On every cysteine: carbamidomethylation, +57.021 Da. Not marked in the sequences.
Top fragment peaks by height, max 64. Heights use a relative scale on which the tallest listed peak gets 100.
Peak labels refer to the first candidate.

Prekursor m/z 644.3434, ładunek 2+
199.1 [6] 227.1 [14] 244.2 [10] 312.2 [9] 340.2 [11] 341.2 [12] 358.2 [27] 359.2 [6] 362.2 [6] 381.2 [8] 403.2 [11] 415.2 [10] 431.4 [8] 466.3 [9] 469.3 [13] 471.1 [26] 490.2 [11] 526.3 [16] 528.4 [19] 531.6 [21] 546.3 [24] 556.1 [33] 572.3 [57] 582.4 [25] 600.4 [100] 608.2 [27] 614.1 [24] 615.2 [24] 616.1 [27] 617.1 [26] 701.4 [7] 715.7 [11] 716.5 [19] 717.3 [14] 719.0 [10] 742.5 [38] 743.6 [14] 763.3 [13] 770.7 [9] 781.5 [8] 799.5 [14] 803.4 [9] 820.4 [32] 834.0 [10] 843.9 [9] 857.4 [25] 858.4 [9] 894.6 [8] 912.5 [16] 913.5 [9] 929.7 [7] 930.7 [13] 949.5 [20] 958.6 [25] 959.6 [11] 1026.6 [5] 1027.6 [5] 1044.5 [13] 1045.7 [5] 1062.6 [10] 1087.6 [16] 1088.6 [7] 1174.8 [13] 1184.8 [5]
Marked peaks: 244.2 -> y2 | 312.2 -> b3-18 | 340.2 -> y3-18 | 341.2 -> y3-17 | 358.2 -> y3 | 359.2 -> y3+i | 403.2 -> a4 | 431.4 -> b4 | 546.3 -> b5 | 572.3 -> y5 | 716.5 -> b7 | 742.5 -> y7 | 743.6 -> y7+i | 799.5 -> b8-18 | 857.4 -> y8 | 858.4 -> y8+i | 912.5 -> b9-18 | 913.5 -> b9-18+i | 930.7 -> b9 | 958.6 -> y9 | 959.6 -> y9+i | 1026.6 -> b10-18 | 1027.6 -> b10-17 | 1044.5 -> b10 | 1045.7 -> b10+i | 1087.6 -> y10 | 1088.6 -> y10+i | 1174.8 -> y11
Suggested sequence: LSETDVATINPK
Chance of being right: 99%
Calculated mass: 1286.6718 Da
Error: +0.3 ppm
Intensity explained: 41%
Precursor neutral mass: 1286.672 Da
Order taken from the database: V6-A7, T8-I9, P11-K12

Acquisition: The sample is from Arabidopsis thaliana. Digested with trypsin. Which instrument? LTQ Orbitrap Velos. Fragment tolerance: 0.5 m/z.